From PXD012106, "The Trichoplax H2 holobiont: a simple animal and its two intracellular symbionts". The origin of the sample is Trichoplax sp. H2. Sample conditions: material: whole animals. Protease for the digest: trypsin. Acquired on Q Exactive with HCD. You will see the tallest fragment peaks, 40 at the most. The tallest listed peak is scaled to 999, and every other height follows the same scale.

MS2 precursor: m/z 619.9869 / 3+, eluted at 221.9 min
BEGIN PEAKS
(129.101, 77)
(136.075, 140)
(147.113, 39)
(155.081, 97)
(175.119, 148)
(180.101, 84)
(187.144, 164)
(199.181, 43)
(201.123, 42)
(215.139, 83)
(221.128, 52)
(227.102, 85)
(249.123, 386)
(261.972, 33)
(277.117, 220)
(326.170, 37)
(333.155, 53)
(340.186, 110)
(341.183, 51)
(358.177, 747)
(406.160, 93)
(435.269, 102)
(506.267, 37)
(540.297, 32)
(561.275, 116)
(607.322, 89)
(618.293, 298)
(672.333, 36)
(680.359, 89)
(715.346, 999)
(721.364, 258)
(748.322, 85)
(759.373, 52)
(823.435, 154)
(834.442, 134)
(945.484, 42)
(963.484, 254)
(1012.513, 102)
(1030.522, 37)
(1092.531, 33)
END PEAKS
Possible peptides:
#1 FGQPEISIGTIPGGGGSQR	90%
Mods: none | Calculated mass: 1856.9381 Da | Mass error: +0.4 ppm | Explained intensity: 55% | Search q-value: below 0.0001 | Precursor neutral mass: 1856.939 Da | Order not shown by the fragments: F1-Q3, P4-I6, I8-T10, G14-Q18
Ions assigned:
  715.35 y8
  358.18 y8²⁺
  618.29 y7
  187.14 internal-TI-CO
  175.12 y1
  561.28 y6
  340.19 internal-PEI
  1012.51 b10-H2O
  155.08 internal-PG
  227.10 internal-PE
  215.14 internal-TI
  333.16 b3
  759.37 b7
  201.12 internal-IS
  1030.52 b10
  672.33 b6